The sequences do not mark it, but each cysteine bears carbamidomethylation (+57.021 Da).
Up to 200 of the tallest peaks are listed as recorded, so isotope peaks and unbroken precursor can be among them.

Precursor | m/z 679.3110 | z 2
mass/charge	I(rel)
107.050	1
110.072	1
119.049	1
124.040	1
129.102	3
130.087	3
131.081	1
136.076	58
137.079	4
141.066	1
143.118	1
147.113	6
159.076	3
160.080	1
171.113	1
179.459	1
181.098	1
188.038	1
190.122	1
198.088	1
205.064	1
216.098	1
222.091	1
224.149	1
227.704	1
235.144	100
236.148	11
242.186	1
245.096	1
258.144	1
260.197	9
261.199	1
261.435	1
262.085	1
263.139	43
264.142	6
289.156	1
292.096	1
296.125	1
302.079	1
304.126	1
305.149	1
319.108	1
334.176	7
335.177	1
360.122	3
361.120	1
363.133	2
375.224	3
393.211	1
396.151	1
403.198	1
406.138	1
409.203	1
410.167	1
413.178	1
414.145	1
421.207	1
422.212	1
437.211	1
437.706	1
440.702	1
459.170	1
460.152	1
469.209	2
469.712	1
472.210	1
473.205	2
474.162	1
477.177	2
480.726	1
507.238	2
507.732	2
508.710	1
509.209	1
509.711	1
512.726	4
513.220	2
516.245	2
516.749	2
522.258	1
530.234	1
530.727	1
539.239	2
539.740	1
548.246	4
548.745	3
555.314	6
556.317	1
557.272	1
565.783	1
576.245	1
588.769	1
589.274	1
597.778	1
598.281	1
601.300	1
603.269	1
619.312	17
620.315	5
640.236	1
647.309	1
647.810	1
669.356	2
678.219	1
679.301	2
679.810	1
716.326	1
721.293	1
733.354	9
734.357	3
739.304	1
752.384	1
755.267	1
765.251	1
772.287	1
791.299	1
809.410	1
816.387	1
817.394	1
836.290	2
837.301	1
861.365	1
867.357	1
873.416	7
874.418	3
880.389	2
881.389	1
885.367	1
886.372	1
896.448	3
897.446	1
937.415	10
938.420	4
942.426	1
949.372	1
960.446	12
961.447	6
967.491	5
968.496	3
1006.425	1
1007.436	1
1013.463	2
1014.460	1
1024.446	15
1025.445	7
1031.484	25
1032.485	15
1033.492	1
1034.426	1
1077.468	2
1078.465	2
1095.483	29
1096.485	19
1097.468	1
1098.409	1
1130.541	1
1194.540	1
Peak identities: [(147.113, "y1"), (260.197, "y2"), (375.224, "y3"), (522.258, "y4"), (619.312, "y5"), (733.354, "y6"), (880.389, "y7"), (440.702, "y7²⁺"), (937.415, "y8"), (469.209, "y8²⁺"), (1024.446, "y9"), (512.726, "y9²⁺"), (1095.483, "y10"), (548.246, "y10²⁺"), (1194.540, "y11"), (597.778, "y11²⁺"), (263.139, "b2"), (334.176, "b3"), (421.207, "b4"), (739.304, "b7"), (129.102, "y1-H2O"), (130.087, "y1-NH3"), (242.186, "y2-H2O"), (555.314, "y5-CH4SO"), (601.300, "y5-H2O"), (669.356, "y6-CH4SO"), (716.326, "y6-NH3"), (816.387, "y7-CH4SO"), (873.416, "y8-CH4SO"), (437.211, "y8-CH4SO²⁺"), (960.446, "y9-CH4SO"), (1006.425, "y9-H2O"), (480.726, "y9-CH4SO²⁺"), (1031.484, "y10-CH4SO"), (1077.468, "y10-H2O"), (1078.465, "y10-NH3"), (516.245, "y10-CH4SO²⁺"), (539.239, "y10-H2O²⁺"), (565.783, "y11-CH4SO²⁺"), (588.769, "y11-H2O²⁺"), (403.198, "b4-H2O"), (721.293, "b7-H2O"), (1034.426, "b10-CH4SO"), (235.144, "a2"), (393.211, "a4"), (647.309, "precursor-CH4SO²⁺"), (131.081, "int(AS-CO)"), (141.066, "int(AS-H2O)"), (143.118, "int(VA-CO)"), (159.076, "int(AS)"), (171.113, "int(VA)"), (198.088, "int(ASG-H2O)"), (205.064, "int(GM[+15.9949])"), (216.098, "int(ASG)"), (245.096, "int(PM[+15.9949])"), (258.144, "int(VAS)"), (262.085, "int(M[+15.9949]N)"), (292.096, "int(SGM[+15.9949])"), (319.108, "int(GM[+15.9949]N)"), (360.122, "int(PM[+15.9949]D)"), (363.133, "int(ASGM[+15.9949])"), (406.138, "int(SGM[+15.9949]N)"), (473.205, "int(PM[+15.9949]DL)"), (474.162, "int(NPM[+15.9949]D)"), (136.076, "immonium Y"), (137.079, "immonium Y M+1"), (160.080, "int(AS) M+1"), (236.148, "a2 M+1"), (261.199, "y2 M+1"), (264.142, "b2 M+1"), (335.177, "b3 M+1"), (469.712, "y8²⁺ M+1"), (516.749, "y10-CH4SO²⁺ M+1"), (539.740, "y10-H2O²⁺ M+1"), (548.745, "y10²⁺ M+1"), (556.317, "y5-CH4SO M+1"), (589.274, "y11-H2O²⁺ M+1"), (598.281, "y11²⁺ M+1"), (620.315, "y5 M+1"), (647.810, "precursor-CH4SO²⁺ M+1"), (734.357, "y6 M+1"), (817.394, "y7-CH4SO M+1"), (874.418, "y8-CH4SO M+1"), (881.389, "y7 M+1"), (938.420, "y8 M+1"), (961.447, "y9-CH4SO M+1"), (1007.436, "y9-H2O M+1"), (1025.445, "y9 M+1"), (1032.485, "y10-CH4SO M+1"), (1033.492, "y10-CH4SO M+2"), (1096.485, "y10 M+1")]
Top hit: YVASGM[+15.9949]NPM[+15.9949]DLK (confidence 99%)
Formula: C57H92N14O20S2
Theoretical neutral mass: 1356.6054 Da
Mass error: +1.5 ppm
From protein: Chaperonin GroEL (groEL, P58723)
Position in protein: 106-117
Stretches of unproven order: none

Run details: Species listed for the study: Homo sapiens and Burkholderia thailandensis. Experimental condition: extract: total lysate (input); fraction: gel band 9. enzyme=trypsin. Instrument | Q Exactive.